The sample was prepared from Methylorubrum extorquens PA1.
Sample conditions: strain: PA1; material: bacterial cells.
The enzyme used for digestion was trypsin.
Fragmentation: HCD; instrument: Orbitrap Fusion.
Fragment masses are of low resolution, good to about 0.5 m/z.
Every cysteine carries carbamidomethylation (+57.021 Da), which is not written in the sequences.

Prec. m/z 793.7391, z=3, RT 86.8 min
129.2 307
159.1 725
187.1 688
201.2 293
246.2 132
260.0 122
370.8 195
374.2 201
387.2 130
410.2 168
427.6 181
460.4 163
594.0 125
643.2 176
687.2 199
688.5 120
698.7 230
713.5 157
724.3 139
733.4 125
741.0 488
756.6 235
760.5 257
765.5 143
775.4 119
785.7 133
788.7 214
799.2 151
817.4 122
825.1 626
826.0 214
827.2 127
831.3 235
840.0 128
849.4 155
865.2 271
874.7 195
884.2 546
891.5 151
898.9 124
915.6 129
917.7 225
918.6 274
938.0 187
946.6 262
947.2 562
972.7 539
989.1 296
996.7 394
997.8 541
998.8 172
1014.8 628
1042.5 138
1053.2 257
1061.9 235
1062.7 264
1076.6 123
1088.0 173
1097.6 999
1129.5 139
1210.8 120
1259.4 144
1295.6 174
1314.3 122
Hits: {"SVAETGSVGDRLMNMASSLVQVK": "99%"}
Modifications: none; Monoisotopic mass: 2378.1934 Da; Bond coverage: 11 of 22; Precursor neutral mass: 2378.195 Da; Order not shown by the fragments: S1-V2, G6-S7, G9-M13, N14-M15, S17-V20, V22-K23
Annotated peaks:
246.2	y2
374.2	y3
760.5	y7
831.3	y8
1076.6	y10
825.1	y15++
874.7	y16++
946.6	y18++
996.7	y19++
1061.9	y20++
187.1	b2
387.2	b4
129.2	y1-H2O
159.1	a2